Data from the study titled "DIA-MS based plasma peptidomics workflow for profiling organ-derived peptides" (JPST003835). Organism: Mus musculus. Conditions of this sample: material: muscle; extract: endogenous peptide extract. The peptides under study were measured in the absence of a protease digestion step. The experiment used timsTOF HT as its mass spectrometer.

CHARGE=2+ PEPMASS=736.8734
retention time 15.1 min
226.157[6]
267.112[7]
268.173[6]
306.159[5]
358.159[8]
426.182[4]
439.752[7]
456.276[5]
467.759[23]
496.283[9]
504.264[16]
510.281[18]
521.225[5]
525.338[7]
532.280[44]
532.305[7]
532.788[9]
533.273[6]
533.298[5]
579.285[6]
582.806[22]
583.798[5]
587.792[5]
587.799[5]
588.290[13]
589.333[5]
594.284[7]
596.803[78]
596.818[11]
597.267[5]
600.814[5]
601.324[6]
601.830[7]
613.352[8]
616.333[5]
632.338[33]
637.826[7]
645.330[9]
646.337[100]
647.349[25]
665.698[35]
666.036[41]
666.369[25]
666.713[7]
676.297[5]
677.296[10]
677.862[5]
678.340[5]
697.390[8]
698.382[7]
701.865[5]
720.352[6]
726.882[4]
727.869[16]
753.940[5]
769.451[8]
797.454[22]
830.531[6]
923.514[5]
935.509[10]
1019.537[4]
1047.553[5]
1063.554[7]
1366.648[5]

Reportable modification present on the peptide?
None.

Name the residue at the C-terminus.
The residue is tyrosine (Y).

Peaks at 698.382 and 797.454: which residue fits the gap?
It works out to 99.072, which fits valine (V) (residue mass 99.068).

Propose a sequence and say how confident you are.
ANSPKSIVHEEVY
Confidence: very high

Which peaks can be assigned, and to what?
int. PK = 226.157, int. EEV = 358.159, b9^2+ = 467.759, y4-H2O = 521.225, int. PKSIV = 525.338, b10^2+ = 532.280, b11-H2O^2+ = 587.799, b11-NH3^2+ = 588.290, b11^2+ = 596.803, y10^2+ = 600.814, b12-NH3^2+ = 637.826, b12^2+ = 646.337, y5 = 676.297, b7 = 698.382, precursor-H2O^2+ = 727.869, b8 = 797.454, b10 = 1063.554